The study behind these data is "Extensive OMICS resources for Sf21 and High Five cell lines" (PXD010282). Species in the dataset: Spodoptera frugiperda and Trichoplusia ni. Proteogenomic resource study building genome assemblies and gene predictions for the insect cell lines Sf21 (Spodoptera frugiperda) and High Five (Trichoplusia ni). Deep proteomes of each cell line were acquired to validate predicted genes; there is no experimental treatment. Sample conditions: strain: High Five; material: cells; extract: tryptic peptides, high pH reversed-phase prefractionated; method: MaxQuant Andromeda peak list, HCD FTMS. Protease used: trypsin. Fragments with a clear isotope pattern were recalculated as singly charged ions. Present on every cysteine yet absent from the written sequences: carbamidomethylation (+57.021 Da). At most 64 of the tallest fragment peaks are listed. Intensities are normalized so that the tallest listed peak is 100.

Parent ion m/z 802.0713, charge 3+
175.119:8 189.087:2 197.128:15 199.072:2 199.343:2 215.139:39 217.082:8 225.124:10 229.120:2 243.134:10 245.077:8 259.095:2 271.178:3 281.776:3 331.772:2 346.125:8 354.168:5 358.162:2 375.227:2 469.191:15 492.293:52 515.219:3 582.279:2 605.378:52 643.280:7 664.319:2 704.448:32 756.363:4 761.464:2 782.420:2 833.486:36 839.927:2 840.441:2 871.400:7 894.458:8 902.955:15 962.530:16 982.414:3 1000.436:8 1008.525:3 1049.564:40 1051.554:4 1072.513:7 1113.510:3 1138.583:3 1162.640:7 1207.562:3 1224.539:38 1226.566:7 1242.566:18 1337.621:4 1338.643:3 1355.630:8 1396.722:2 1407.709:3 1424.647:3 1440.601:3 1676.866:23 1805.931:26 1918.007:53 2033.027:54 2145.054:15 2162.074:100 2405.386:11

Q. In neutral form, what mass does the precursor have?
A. Taking the proton mass 1.00728 off the m/z and then multiplying by 3 gives 2403.192 Da.

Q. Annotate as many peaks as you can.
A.
2162.07  y18
2033.03  y17
1918.01  y16
605.38  y5
492.29  y4
1049.56  y9
215.14  a2
1224.54  b10-H2O
833.49  y7
704.45  y6
1676.87  y14
1242.57  b10
962.53  y8
469.19  b4-H2O
2145.05  y18-NH3
902.96  y15^2
243.13  b2
225.12  b2-H2O
217.08  int SE
175.12  y1
894.46  y15-NH3^2
245.08  int ED
346.13  int SEE
1162.64  y10
354.17  b3-H2O
1337.62  b11-H2O
515.22  int NRED
271.18  y2-NH3
582.28  b5-H2O
189.09  int SE-CO
358.16  int LED
259.10  int EE
229.12  int DL
199.07  int SE-H2O

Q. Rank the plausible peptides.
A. ELEDLQNREDISEEVLGFLR
Est. probability: 99%

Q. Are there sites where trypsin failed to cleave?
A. 1 missed: after R8.

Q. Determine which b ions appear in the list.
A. b2 and b10.

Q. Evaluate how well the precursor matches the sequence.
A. Calculation gives m/z 802.0712, hence an error of +0.1 ppm.

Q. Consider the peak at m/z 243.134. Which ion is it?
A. The peak at m/z 243.134 is the ion b2, which here means the first 2 residues (EL), charge 1+.